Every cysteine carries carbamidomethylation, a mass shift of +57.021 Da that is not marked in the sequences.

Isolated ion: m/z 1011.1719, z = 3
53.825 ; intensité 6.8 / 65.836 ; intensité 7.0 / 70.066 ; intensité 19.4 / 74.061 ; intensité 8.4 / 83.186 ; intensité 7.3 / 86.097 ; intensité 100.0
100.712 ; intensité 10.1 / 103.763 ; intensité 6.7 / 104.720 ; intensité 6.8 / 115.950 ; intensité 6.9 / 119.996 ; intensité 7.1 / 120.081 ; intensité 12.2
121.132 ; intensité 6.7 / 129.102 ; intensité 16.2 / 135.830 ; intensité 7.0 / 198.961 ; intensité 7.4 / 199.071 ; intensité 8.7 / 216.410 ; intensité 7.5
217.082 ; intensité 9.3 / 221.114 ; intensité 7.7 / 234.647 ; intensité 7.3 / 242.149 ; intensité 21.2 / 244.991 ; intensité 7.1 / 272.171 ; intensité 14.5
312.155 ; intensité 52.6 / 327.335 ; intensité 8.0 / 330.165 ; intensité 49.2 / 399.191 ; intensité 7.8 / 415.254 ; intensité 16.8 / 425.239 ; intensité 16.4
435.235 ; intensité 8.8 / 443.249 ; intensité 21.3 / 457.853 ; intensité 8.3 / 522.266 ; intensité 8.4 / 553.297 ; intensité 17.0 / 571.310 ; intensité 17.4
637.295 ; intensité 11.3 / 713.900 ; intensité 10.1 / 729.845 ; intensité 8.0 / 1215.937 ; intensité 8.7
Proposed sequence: ESLLQSFSDLDKPLPTIESFFDSYPR
Certainty: fairly high
Competing matches: -
Chemical formula: C139H207N31O45
Monoisotopic mass: 3030.4862 Da
Error: +2.5 ppm
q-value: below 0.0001
Source protein: Fatty acid synthase subunit beta, fungi type (CNAG_02099, J9VVH4)
Protein positions: 980-1005
Protein's organism: Cryptococcus neoformans
Peak assignments:
  70.066 Imm-P
  74.061 Imm-T
  86.097 Imm-L/I
  120.081 Imm-F
  199.071 b2-H2O
  217.082 b2
  242.149 internal-LQ
  272.171 y2
  312.155 b3-H2O
  330.165 b3
  415.254 a4
  425.239 b4-H2O
  435.235 y3
  443.249 b4
  522.266 y4
  553.297 b5-H2O
  571.310 b5
  637.295 y5
  729.845 y12^2

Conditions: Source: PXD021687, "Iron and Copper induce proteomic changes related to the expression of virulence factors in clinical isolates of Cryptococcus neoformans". Sample: Cryptococcus neoformans VNI. Conditions of this sample: strain: clinical isolate 2807 (VNI); material: cytoplasmic protein extract of yeast cells; medium: minimal medium. The peptides result from digestion with trypsin. Tandem mass spectra were obtained on Q Exactive HF.